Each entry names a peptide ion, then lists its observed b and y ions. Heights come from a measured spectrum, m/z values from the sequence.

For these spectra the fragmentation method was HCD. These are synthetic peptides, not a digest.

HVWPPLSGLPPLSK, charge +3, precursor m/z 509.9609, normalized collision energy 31
147.113 3 y_1
234.145 2 y_2
237.135 7 b_2
260.637 28 b_4(2+)
271.171 33 y_5(2+)
309.163 19 b_5(2+)
327.713 1 y_6(2+)
347.229 1 y_3
365.705 3 b_6(2+)
409.221 2 b_7(2+)
423.214 22 b_3
444.282 16 y_4
494.274 4 b_9(2+)
520.267 49 b_4
541.334 100 y_5
553.334 1 y_11(2+)
654.419 2 y_6
711.440 10 y_7
730.404 10 b_6
798.472 32 y_8
817.436 1 b_7
874.457 29 b_8
911.556 3 y_9
987.541 4 b_9

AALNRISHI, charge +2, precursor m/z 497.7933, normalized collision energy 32
132.102 12 y_1
143.081 21 b_2
269.161 29 y_2
356.193 14 y_3
370.208 6 b_4
426.756 28 y_7(2+)
432.246 44 b_8(2+)
462.275 22 y_8(2+)
526.310 23 b_5
625.378 8 y_5
639.394 16 b_6
726.426 100 b_7
739.421 39 y_6
852.505 47 y_7
863.485 36 b_8
923.542 10 y_8

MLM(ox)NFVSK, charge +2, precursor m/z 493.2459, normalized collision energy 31
147.113 16 y_1
234.145 43 y_2
245.132 25 b_2
333.213 18 y_3
371.184 4 y_6(2+)
392.167 7 b_3
427.726 27 y_7(2+)
480.282 10 y_4
506.210 3 b_4
594.325 42 y_5
653.279 6 b_5
741.360 100 y_6
752.347 2 b_6
854.444 41 y_7

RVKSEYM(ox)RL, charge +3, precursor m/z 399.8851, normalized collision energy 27
132.102 2 y_1
192.640 4 b_3(2+)
236.156 34 b_4(2+)
256.177 39 b_2
288.203 15 y_2
299.655 16 y_4(2+)
300.677 37 b_5(2+)
382.208 17 b_6(2+)
384.272 100 b_3
407.692 5 y_6(2+)
435.238 47 y_3
455.726 2 b_7(2+)
471.304 11 b_4
471.739 4 y_7(2+)
521.273 3 y_8(2+)
533.777 3 b_8(2+)
598.302 83 y_4
600.346 21 b_5
727.344 16 y_5
814.376 11 y_6
942.471 2 y_7

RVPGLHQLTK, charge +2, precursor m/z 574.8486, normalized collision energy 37
147.113 16 y_1
248.160 26 y_2
256.177 11 b_2
330.701 44 b_6(2+)
361.245 11 y_3
394.730 100 b_7(2+)
410.251 5 b_4
447.264 2 y_8(2+)
451.272 15 b_8(2+)
489.303 5 y_4
501.796 5 b_9(2+)
523.335 41 b_5
626.362 3 y_5
660.394 51 b_6
788.453 15 b_7
893.520 6 y_8
901.537 6 b_8
1002.584 2 b_9

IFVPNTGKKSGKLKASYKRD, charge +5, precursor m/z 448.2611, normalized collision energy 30
134.045 3 y_1
261.160 10 b_2
370.190 1 y_6(2+)
418.241 3 y_3
434.238 4 y_7(2+)
490.780 3 y_8(2+)
522.642 3 y_14(3+)
556.325 10 y_15(3+)
581.304 2 y_4
583.338 4 y_10(2+)
594.339 20 y_16(3+)
626.690 100 y_17(3+)
626.854 4 y_11(2+)
659.713 2 y_18(3+)
668.336 6 y_5
690.902 4 y_12(2+)
739.373 9 y_6
783.460 3 y_14(2+)
833.984 5 y_15(2+)
867.468 3 y_7
891.005 3 y_16(2+)